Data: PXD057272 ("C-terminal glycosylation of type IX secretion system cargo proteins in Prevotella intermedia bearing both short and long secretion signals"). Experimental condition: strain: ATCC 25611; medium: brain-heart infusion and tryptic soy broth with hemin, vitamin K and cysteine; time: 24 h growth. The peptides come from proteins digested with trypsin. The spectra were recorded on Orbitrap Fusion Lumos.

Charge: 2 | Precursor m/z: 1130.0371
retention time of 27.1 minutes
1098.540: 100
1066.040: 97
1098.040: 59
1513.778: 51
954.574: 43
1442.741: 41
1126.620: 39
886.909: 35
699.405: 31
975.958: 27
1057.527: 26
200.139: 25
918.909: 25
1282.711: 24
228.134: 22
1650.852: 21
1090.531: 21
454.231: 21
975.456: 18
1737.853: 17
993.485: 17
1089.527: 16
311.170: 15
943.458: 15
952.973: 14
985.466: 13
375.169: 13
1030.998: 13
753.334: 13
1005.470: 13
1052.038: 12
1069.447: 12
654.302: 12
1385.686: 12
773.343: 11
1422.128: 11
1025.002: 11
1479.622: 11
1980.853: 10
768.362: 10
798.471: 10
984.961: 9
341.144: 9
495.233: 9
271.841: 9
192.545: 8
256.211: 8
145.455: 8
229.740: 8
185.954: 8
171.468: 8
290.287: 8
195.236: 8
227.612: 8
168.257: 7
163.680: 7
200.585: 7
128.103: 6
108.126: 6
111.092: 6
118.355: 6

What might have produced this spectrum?
NLM[+15.9949]M[+15.9949]SHAC[+57.0215]GVGDRVPNEIVK
Confidence: 99%

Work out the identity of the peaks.
a2 at 200.139, b2 at 228.134, b3-CH4SO at 311.170, internal-PNE at 341.144, b3 at 375.169, internal-PNEI at 454.231, y6 at 699.405, b7-CH4SO at 753.334, y7 at 798.471, y8 at 954.574, p-CH4SO^2 at 1098.040, p-CH4SO^2 13C at 1098.540, y10 at 1126.620, y12 at 1282.711, y13 at 1442.741, y14 at 1513.778, y15 at 1650.852

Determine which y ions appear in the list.
y6, y7, y8, y10, y12, y13, y14 and y15.

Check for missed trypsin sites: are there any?
1 missed, following R13.

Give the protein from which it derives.
Histidine ammonia-lyase (hutH, A0A2A6EE89), residues 79 to 98 (shared; other genes: 2).